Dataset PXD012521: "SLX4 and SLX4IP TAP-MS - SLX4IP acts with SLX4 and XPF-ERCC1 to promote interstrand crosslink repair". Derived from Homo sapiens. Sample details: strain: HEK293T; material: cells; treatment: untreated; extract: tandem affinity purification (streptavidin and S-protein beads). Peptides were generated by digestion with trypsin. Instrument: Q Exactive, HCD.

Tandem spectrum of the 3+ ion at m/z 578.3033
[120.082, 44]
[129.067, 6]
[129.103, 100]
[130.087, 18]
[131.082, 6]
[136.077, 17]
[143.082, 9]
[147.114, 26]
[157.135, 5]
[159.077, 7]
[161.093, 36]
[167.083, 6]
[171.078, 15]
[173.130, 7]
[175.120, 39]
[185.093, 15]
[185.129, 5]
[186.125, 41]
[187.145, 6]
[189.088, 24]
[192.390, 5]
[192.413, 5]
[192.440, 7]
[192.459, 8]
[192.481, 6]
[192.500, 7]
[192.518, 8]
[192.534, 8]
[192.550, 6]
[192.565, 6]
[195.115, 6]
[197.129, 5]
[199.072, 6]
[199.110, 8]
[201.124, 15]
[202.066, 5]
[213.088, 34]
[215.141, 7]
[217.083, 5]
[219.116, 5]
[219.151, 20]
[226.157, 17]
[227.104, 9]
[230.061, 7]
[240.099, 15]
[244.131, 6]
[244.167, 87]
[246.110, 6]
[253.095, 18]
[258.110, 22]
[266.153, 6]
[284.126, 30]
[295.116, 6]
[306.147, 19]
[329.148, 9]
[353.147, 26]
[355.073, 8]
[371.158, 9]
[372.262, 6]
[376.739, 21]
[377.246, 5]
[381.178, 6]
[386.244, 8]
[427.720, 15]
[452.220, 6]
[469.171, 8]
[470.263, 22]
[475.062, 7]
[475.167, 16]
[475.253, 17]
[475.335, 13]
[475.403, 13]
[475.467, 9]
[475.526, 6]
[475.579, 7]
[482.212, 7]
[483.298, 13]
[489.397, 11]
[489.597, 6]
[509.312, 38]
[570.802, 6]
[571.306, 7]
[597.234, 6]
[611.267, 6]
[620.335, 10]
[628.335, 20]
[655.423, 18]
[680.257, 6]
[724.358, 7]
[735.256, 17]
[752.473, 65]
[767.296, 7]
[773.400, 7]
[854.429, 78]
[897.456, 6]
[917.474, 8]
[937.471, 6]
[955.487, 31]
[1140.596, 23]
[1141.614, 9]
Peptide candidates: {"TSSAFVGKTPEASPEPK": "very high"}
Formula: C76H121N19O27
Mass error: +11.6 ppm
Share of listed intensity explained: 43%
Bond coverage: 9 of 16
From protein: 26S proteasome non-ATPase regulatory subunit 1 (PSMD1, Q99460)
Measured neutral mass: 1731.888 Da
Ion assignments: y1-H2O = 129.103 | y2 = 244.167 | y8 = 854.429 | imm(F) = 120.082 | a2 = 161.093 | y9 = 955.487 | y1 = 147.114 | b2 = 189.088 | y11 = 1140.596 | y4 = 470.263 | b3-H2O = 258.110 | y6 = 628.335 | SAF internal = 306.147 | y1-NH3 = 130.087 | y2-H2O = 226.157 | b2-H2O = 171.078 | y8++ = 427.720 | y12++ = 620.335 | b4-H2O = 329.148 | VGKT internal = 386.244 | y11++ isotope = 571.306 | PEASPE internal = 611.267 | y11++ = 570.802 | y9-H2O = 937.471 | SSA internal = 246.110
Looks chimeric with: DHTDQTSETAPDASVPPSVKPK (4+, m/z 577.54): b2 = 253.095 | y3 = 372.262 | b4 = 469.171 | b5 = 597.234 | y7 = 752.473